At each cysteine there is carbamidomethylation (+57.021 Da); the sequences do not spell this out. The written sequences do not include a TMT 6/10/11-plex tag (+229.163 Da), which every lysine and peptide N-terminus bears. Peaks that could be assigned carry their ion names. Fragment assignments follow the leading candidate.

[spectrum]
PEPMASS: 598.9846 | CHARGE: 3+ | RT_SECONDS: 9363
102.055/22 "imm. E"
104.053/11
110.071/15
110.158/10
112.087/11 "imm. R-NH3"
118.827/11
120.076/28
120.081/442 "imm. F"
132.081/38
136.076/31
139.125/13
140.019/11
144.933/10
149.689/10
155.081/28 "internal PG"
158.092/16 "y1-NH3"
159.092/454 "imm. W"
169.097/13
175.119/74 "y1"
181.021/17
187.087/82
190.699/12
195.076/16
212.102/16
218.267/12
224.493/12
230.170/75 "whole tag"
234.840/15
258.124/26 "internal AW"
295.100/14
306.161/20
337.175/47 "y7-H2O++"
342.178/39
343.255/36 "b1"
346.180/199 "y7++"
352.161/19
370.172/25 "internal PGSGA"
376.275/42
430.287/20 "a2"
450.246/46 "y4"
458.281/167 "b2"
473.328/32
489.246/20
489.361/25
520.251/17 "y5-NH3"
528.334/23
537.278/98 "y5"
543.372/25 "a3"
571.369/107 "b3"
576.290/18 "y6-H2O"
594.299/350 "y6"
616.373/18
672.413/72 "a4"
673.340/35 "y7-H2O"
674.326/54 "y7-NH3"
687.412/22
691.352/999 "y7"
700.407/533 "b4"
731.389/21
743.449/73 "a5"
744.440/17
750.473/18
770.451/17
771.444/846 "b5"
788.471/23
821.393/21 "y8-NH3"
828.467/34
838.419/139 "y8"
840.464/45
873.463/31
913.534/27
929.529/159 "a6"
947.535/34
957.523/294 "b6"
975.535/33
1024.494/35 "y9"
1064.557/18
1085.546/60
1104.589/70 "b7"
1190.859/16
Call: LDLEAWFPGSGAFR, 0.99
PTMs: only the fixed ones
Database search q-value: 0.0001
Protein's organism: Felis catus
Precursor neutral mass: 1793.932 Da

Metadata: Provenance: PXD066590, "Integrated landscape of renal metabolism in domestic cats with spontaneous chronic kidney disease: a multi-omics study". Sample species: Felis catus. Recorded for this sample: material: kidney medulla. Protein digestion was performed with trypsin. The data come from Orbitrap Fusion Lumos.